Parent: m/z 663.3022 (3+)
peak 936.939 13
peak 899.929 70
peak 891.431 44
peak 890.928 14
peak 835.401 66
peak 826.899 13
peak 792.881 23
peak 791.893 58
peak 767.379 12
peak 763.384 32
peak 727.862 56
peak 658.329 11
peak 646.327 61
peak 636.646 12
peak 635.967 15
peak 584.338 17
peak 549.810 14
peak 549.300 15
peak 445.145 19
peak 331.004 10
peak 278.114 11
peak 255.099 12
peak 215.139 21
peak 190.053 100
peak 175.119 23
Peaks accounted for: y1 +R 175.12; y13^2 646.33; y14^2 +Y 727.86; y15^2 +A 763.38; y16^2 +G 791.89; y17^2 +S 835.40; y18^2 +E 899.93; b1 +(ac)-M(ox) 190.05; y17-NH3^2 826.90; y18-H2O^2 890.93; b2-CH4SO 255.10; b4-H2O 445.15
Top candidate: (ac)-M(ox)ESGAYGAANAGGSFDLRR, high
Theoretical neutral mass: 1986.8854 Da
Share of listed intensity explained: 71%
Order not shown by the fragments: G7-R18

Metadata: Sample source (organism): Mus musculus. enzyme=trypsin. Instrument = Orbitrap Exploris 480; fragmentation = HCD.